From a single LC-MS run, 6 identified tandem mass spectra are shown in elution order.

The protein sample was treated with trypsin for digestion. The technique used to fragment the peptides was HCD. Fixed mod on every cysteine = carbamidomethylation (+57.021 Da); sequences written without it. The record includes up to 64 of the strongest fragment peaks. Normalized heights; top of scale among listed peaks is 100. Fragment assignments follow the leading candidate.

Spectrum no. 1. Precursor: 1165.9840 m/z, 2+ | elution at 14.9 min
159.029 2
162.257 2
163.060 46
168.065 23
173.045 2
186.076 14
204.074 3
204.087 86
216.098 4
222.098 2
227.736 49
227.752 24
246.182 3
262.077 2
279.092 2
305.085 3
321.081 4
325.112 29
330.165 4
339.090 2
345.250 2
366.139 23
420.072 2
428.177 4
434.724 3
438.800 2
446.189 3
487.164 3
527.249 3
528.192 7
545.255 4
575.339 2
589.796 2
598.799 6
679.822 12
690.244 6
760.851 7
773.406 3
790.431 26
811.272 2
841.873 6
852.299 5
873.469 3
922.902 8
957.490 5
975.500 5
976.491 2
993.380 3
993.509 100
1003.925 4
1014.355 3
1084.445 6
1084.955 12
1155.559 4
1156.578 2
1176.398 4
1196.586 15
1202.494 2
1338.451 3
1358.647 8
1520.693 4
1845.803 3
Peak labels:
| m/z | ion |
|---|---|
| 993.509 | Y1 |
| 204.087 | HexNAc |
| 790.431 | Y0 |
| 366.139 | HexHexNAc |
| 168.065 | HexNAc-2H2O |
| 1196.586 | Y2 |
| 186.076 | HexNAc-H2O |
| 679.822 | Y3 2+ |
| 1358.647 | Y3 |
| 760.851 | Y4 2+ |
| 528.192 | Hex2HexNAc |
| 841.873 | Y5 2+ |
| 598.799 | Y2 2+ |
| 330.165 | internal TEV |
| 216.098 | b2 |
| 1520.693 | Y4 |
| 545.255 | b5 |
| 428.177 | b4-H2O |
| 446.189 | b4 |
| 246.182 | y2 |
| 527.249 | b5-H2O |
| 575.339 | y5 |
| 345.250 | y3 |
Top candidate: N[+1540.5285]TTEVVK
ID confidence: fairly high, 90%
Modifications: an N-glycan of composition HexNAc2Hex7 on N1 | Intensity explained: 58% | Backbone bonds with an ion: 3 of 6

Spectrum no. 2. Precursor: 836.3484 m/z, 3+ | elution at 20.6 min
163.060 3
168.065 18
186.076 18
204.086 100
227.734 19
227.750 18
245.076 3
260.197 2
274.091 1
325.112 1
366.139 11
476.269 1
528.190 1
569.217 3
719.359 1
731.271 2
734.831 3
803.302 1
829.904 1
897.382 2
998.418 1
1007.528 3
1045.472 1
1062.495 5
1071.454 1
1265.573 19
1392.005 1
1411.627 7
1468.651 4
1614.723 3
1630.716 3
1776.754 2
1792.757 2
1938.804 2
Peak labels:
| m/z | ion |
|---|---|
| 204.086 | HexNAc |
| 1265.573 | Y1 |
| 168.065 | HexNAc-2H2O |
| 186.076 | HexNAc-H2O |
| 366.139 | HexHexNAc |
| 1411.627 | Y1+Fuc |
| 1062.495 | Y0 |
| 1468.651 | Y2 |
| 1630.716 | Y3 |
| 734.831 | Y2 2+ |
| 1614.723 | Y2+Fuc |
| 569.217 | b5-H2O |
| 245.076 | b2 |
| 1792.757 | Y4 |
| 260.197 | y2 |
| 528.190 | Hex2HexNAc |
| 803.302 | b7 |
| 476.269 | y4 |
| 719.359 | y6 |
Top candidate: DEVN[+1444.5339]ETDLK
ID confidence: fairly high, 90%
Modifications: an N-glycan of composition HexNAc4Hex3Fuc1 on N4 | Intensity explained: 77% | Backbone bonds with an ion: 4 of 8

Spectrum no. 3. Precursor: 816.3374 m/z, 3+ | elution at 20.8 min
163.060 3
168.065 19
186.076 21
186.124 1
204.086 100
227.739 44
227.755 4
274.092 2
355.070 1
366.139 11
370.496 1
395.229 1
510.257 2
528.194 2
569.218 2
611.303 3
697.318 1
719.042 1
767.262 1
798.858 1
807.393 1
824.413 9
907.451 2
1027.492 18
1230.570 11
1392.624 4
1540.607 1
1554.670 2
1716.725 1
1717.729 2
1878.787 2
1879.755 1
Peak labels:
| m/z | ion |
|---|---|
| 204.086 | HexNAc |
| 186.076 | HexNAc-H2O |
| 168.065 | HexNAc-2H2O |
| 1027.492 | Y1 |
| 1230.570 | Y2 |
| 366.139 | HexHexNAc |
| 824.413 | Y0 |
| 1392.624 | Y3 |
| 611.303 | y5 |
| 1554.670 | Y4 |
| 528.194 | Hex2HexNAc |
| 510.257 | y4 |
| 1717.729 | Y5 isotope |
| 1716.725 | Y5 |
| 395.229 | y3 |
| 186.124 | a2 |
Top candidate: N[+1622.5816]VTDTFK
ID confidence: fairly high, 90%
Modifications: an N-glycan of composition HexNAc4Hex5 on N1 | Intensity explained: 75% | Backbone bonds with an ion: 3 of 6

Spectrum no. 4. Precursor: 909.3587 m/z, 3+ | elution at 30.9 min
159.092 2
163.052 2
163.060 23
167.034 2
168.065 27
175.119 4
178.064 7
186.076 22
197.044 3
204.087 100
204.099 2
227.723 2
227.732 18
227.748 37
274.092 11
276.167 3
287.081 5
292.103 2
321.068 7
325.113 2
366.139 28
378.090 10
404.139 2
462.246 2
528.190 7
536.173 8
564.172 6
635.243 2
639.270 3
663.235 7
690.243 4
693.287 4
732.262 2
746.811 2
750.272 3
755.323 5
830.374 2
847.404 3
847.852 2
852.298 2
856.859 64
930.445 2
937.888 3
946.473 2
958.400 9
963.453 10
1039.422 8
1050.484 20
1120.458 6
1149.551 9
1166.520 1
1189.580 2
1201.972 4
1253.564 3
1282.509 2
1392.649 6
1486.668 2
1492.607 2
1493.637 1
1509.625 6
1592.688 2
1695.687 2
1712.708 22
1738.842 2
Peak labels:
| m/z | ion |
|---|---|
| 204.087 | HexNAc |
| 856.859 | Y1 2+ |
| 366.139 | HexHexNAc |
| 168.065 | HexNAc-2H2O |
| 186.076 | HexNAc-H2O |
| 1712.708 | Y1 |
| 378.090 | b3 |
| 958.400 | Y2 2+ |
| 536.173 | a4 |
| 1039.422 | Y3 2+ |
| 321.068 | b2 |
| 663.235 | b5 |
| 528.190 | Hex2HexNAc |
| 1509.625 | Y0 |
| 1120.458 | Y4 2+ |
| 564.172 | b4 |
| 755.323 | Y0 2+ |
| 175.119 | y1 |
| 693.287 | Y3 3+ |
| 639.270 | Y2 3+ |
| 847.404 | y7 |
| 276.167 | y2 |
| 750.272 | b6 |
| 404.139 | internal CGW |
| 635.243 | a5 |
| 462.246 | y3 |
| 1189.580 | y10 |
| 732.262 | b6-H2O |
| 159.092 | Imm-W |
| 830.374 | y7-NH3 |
| 946.473 | y8 |
Top candidate: CCGWVSPSNWTR plus an N-glycan near 1216 Da; its composition is open
ID confidence: fairly high, 90%

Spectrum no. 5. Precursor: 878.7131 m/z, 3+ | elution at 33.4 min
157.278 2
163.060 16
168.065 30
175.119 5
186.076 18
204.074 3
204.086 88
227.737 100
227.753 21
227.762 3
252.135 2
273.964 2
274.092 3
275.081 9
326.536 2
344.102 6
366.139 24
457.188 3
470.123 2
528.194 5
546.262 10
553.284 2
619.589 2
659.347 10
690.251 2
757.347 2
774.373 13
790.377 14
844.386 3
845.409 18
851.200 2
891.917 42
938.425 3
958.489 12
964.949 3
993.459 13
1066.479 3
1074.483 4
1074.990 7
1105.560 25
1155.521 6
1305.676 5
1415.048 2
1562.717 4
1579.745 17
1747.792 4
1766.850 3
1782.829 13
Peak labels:
| m/z | ion |
|---|---|
| 204.086 | HexNAc |
| 891.917 | Y1 2+ |
| 168.065 | HexNAc-2H2O |
| 1105.560 | y9 |
| 366.139 | HexHexNAc |
| 845.409 | y7 |
| 186.076 | HexNAc-H2O |
| 1579.745 | Y0 |
| 790.377 | Y0 2+ |
| 774.373 | y6 |
| 1782.829 | Y1 |
| 993.459 | Y2 2+ |
| 958.489 | y8 |
| 659.347 | y5 |
| 546.262 | y4 |
| 275.081 | b2 |
| 1074.990 | Y3 2+ isotope |
| 344.102 | b3-H2O |
| 1155.521 | Y4 2+ |
| 175.119 | y1 |
| 528.194 | Hex2HexNAc |
| 1305.676 | y11 |
| 1074.483 | Y3 2+ |
| 457.188 | b4-H2O |
| 553.284 | y9 2+ |
| 757.347 | y6-NH3 |
Top candidate: NCSIFLADINQER plus an N-glycan near 1054 Da; its composition is open
ID confidence: fairly high, 90%

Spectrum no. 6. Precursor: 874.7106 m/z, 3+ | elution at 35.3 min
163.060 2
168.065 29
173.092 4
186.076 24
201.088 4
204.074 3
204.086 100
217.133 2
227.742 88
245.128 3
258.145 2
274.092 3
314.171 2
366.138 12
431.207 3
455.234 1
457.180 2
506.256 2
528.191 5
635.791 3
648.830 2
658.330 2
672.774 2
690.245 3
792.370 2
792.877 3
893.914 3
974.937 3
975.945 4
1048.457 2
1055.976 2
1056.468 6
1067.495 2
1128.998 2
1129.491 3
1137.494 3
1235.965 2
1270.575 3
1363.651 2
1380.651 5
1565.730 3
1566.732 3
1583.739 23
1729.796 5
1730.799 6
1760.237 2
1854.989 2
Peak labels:
| m/z | ion |
|---|---|
| 204.086 | HexNAc |
| 168.065 | HexNAc-2H2O |
| 186.076 | HexNAc-H2O |
| 1583.739 | Y1 |
| 366.138 | HexHexNAc |
| 1730.799 | Y1+Fuc isotope |
| 528.191 | Hex2HexNAc |
| 1380.651 | Y0 |
| 1729.796 | Y1+Fuc |
| 173.092 | a2 |
| 201.088 | b2 |
| 431.207 | internal PFW |
| 974.937 | Y3 2+ |
| 893.914 | Y2 2+ |
| 792.877 | Y1 2+ isotope |
| 245.128 | internal PF |
| 792.370 | Y1 2+ |
| 217.133 | internal PF-CO |
| 506.256 | y5 |
| 314.171 | b3 |
| 1067.495 | y9 |
| 1055.976 | Y4 2+ |
Top candidate: EALPFWMN[+1241.4545]STGK
ID confidence: fairly high, 90%
Modifications: an N-glycan of composition HexNAc3Hex3Fuc1 on N8 | Intensity explained: 62% | Backbone bonds with an ion: 3 of 11